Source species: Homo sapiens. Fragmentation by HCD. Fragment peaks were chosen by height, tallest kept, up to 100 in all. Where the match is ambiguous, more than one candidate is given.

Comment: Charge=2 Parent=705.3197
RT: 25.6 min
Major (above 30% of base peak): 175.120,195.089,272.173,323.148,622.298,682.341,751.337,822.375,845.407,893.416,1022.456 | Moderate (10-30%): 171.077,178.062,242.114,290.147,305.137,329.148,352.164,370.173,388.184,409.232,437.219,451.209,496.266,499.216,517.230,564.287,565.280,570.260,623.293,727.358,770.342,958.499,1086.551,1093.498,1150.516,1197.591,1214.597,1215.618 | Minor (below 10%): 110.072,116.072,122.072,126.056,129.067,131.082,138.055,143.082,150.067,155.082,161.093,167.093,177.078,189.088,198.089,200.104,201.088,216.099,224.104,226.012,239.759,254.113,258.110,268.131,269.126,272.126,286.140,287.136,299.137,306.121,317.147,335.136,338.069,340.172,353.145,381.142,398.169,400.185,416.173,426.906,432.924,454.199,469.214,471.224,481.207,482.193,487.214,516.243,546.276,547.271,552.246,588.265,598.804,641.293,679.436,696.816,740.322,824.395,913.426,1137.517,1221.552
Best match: TSAGAEAAEGQFDR
Estimated confidence: almost certain
Modifications: none | Elemental formula: C57H88N18O24 | Precursor error: +2.1 ppm | Bonds covered: 12 of 13 | Species: Homo sapiens | Measured neutral mass: 1408.625 Da | Stretches of unproven order: T1-S2
Assignments:
175.12: y_1+ +R
290.15: y_2+ +D
437.22: y_3+ +F
565.28: y_4+ +Q
622.30: y_5+ +G
751.34: y_6+ +E
822.38: y_7+ +A
893.42: y_8+ +A
1022.46: y_9+ +E
1093.50: y_10+ +A
1150.52: y_11+ +G
1221.55: y_12+ +A
189.09: b_2+ +TS
317.15: b_4+ +AG
388.18: b_5+ +A
517.23: b_6+ +E
588.27: b_7+ +A
171.08: b_2-H2O+
242.11: b_3-H2O+
299.14: b_4-H2O+
370.17: b_5-H2O+
499.22: b_6-H2O+
641.29: b_8-H2O+
770.34: b_9-H2O+
161.09: a_2+
129.07: internal-AG
143.08: internal-AA
198.09: internal-SAG-H2O
200.10: internal-AGA
201.09: internal-AE
216.10: internal-SAG
254.11: internal-AEA-H2O
258.11: internal-GAE
272.13: internal-AEA
287.14: internal-SAGA
329.15: internal-AGAE